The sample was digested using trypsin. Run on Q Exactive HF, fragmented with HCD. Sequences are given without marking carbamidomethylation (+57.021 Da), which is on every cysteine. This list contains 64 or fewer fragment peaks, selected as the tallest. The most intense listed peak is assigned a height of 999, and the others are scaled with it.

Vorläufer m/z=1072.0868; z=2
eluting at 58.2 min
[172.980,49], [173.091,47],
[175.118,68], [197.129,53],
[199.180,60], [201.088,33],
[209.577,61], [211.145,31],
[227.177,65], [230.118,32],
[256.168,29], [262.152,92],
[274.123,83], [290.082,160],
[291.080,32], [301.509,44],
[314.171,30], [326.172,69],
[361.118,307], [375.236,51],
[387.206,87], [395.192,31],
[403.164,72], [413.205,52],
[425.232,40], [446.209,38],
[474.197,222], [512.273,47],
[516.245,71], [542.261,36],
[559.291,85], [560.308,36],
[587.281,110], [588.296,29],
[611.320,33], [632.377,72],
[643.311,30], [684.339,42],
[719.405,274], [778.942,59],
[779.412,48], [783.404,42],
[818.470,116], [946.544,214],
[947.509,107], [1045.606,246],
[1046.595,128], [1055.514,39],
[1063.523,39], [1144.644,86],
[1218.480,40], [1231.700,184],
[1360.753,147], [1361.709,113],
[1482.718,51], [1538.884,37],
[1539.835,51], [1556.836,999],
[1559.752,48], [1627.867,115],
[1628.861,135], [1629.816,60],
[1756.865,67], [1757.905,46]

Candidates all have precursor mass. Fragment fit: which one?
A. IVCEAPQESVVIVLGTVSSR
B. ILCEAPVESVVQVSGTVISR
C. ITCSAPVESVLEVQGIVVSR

Option B. b and y ions that find a matching peak: 4 for A, 18 for B and 2 for C.

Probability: 99%
Fragment matches: 1556.836 is y15 | 361.118 is internal-CEA | 719.405 is y7 | 1045.606 is y10 | 946.544 is y9 | 1231.700 is y12 | 290.082 is internal-CE | 1360.753 is y13 | 818.470 is y8 | 587.281 is b5 | 262.152 is y2 | 387.206 is b3 | 559.291 is a5 | 274.123 is internal-LC | 632.377 is y6 | 403.164 is internal-LCE | 516.245 is b4 | 326.172 is internal-PVE | 175.118 is y1 | 227.177 is b2 | 199.180 is a2 | 778.942 is y15²⁺ | 197.129 is internal-PV | 413.205 is internal-PVES | 1539.835 is y15-NH3 | 375.236 is y3 | 173.091 is internal-EA-CO | 512.273 is internal-PVESV | 783.404 is b7 | 684.339 is b6 | 1538.884 is y15-H2O | 201.088 is internal-EA